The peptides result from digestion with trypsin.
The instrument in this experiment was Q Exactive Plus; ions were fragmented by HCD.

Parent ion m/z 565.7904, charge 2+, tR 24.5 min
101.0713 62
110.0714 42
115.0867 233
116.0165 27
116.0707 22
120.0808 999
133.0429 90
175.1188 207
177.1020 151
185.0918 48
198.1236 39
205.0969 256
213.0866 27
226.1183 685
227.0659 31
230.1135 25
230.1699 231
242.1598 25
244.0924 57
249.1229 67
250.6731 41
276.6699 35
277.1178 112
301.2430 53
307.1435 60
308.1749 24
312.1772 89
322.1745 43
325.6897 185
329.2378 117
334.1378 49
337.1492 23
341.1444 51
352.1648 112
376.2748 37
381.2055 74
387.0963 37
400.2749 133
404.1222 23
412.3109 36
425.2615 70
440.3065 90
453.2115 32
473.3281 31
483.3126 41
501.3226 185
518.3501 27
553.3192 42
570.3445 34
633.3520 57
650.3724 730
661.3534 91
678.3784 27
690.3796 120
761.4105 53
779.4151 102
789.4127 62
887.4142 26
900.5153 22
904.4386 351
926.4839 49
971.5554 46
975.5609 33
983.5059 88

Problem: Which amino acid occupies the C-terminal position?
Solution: R, arginine.

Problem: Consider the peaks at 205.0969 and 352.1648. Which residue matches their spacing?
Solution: The spacing comes out at 147.0679. That corresponds to phenylalanine (F), residue mass 147.0684.

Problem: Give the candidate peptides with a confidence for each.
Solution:
1) FGFEPQLHR, probability 99%

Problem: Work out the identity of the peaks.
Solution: 120.0808 = immonium F; 650.3724 = y5; 226.1183 = PQ internal; 205.0969 = b2; 175.1188 = y1; 325.6897 = y5^2+; 177.1020 = a2; 277.1178 = FE internal; 352.1648 = b3; 779.4151 = y6; 312.1772 = y2; 983.5059 = y8; 381.2055 = y6-18^2+; 425.2615 = y3; 249.1229 = FE-28 internal; 101.0713 = immonium Q; 633.3520 = y5-17; 761.4105 = y6-18; 334.1378 = GFE internal; 926.4839 = y7; 553.3192 = y4; 110.0714 = immonium H; 198.1236 = PQ-28 internal

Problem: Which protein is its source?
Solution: Radical SAM protein (E8L03_05555, A0ABX6NEE4), residues 266 to 274 (not unique: other genes encoding it, 1).

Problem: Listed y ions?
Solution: y1, y2, y3, y4, y5, y6, y7 and y8.